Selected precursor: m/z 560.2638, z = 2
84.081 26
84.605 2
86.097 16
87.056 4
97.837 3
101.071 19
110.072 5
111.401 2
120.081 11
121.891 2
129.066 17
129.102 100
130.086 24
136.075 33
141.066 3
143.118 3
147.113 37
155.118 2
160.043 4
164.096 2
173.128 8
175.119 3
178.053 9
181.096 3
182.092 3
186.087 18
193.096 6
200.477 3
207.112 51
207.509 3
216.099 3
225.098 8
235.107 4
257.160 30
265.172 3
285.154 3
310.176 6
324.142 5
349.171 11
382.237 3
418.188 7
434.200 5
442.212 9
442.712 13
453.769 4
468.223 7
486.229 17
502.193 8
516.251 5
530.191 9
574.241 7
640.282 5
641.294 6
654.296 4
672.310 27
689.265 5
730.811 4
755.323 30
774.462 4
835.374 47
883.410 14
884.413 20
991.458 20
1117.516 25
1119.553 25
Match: GAGVYWHSDK
Confidence: 99%
Monoisotopic mass: 1118.5145 Da; Mass error: -1.3 ppm; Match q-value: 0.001; Precursor neutral mass: 1118.513 Da; Residues the ladder does not order: G1-A2, S8-D9
Marked peaks: 84.081 (immonium K-17), 101.071 (a2), 110.072 (immonium H), 129.066 (b2), 129.102 (y1-18), 130.086 (y1-17), 136.075 (immonium Y), 147.113 (y1), 186.087 (b3), 257.160 (a4), 285.154 (b4), 349.171 (y3), 418.188 (y6^2), 468.223 (y4-18), 486.229 (y4), 574.241 (internal YWHS), 654.296 (y5-18), 672.310 (y5), 835.374 (y6), 991.458 (y8)

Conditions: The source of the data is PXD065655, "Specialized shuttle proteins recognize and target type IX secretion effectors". The sample originates from Flavobacterium johnsoniae. Recorded for this sample: strain: CJ1827 (streptomycin-resistant derivative of ATCC 17061); material: cell lysate; medium: Casitone Yeast Extract (CYE); extract: anti-GFP co-immunoprecipitation after DSSO cross-linking. Digestion enzyme: trypsin. Data were collected on Q Exactive Plus. Note that fragments of known charge are reported as if singly charged.